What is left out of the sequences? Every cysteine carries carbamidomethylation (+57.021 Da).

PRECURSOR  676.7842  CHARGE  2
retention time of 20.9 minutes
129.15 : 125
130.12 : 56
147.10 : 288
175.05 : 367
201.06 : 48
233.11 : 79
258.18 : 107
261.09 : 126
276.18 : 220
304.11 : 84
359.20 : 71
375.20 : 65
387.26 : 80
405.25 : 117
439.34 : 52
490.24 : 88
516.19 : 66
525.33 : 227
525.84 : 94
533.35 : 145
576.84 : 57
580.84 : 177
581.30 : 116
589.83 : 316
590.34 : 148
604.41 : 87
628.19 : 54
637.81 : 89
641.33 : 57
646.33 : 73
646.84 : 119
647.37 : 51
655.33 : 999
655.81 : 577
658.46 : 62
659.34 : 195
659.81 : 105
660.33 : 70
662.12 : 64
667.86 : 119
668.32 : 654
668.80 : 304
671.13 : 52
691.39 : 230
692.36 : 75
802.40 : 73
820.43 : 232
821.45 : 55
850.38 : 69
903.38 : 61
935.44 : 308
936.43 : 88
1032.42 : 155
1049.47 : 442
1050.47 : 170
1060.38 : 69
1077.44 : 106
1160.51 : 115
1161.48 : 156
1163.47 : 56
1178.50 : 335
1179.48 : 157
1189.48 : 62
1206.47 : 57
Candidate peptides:
* (+43.01)-MENDESAKEEK: 90%
PTMs: carbamylation on the N-terminus
Error: -1.7 ppm
Bonds covered: 10 of 10
Protein: Myelin expression factor 2 (MYEF2, Q9P2K5)
Protein positions: 54-64
Species: Homo sapiens
Residues whose order the peaks leave open: none
Ion assignments: y2 276.18, y3 405.25, y4 533.35, y5 604.41, y6 691.39, y7 820.43, y8 935.44, y9 1049.47, y9++ 525.33, y10 1178.50, y10++ 589.83, b1 175.05, b2 304.11, b5 662.12, b9 1077.44, b10 1206.47, y1-H2O 129.15, y2-H2O 258.18, y3-H2O 387.26, y9-NH3 1032.42, y10-H2O 1160.51, y10-NH3 1161.48, y10-H2O++ 580.84, b4-NH3 516.19, b9-NH3 1060.38, b10-NH3 1189.48, y1 or a1 147.10, precursor-H2O++ 667.86, y6 isotope 692.36, y7 isotope 821.45, y8 isotope 936.43, y9 isotope 1050.47, y10 isotope 1179.48

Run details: The sample under study is from Homo sapiens. Proteins were subjected to digestion with trypsin. Run on Orbitrap Fusion Lumos, fragmented with HCD. Low-resolution MS/MS; allow 0.5 m/z on fragment masses.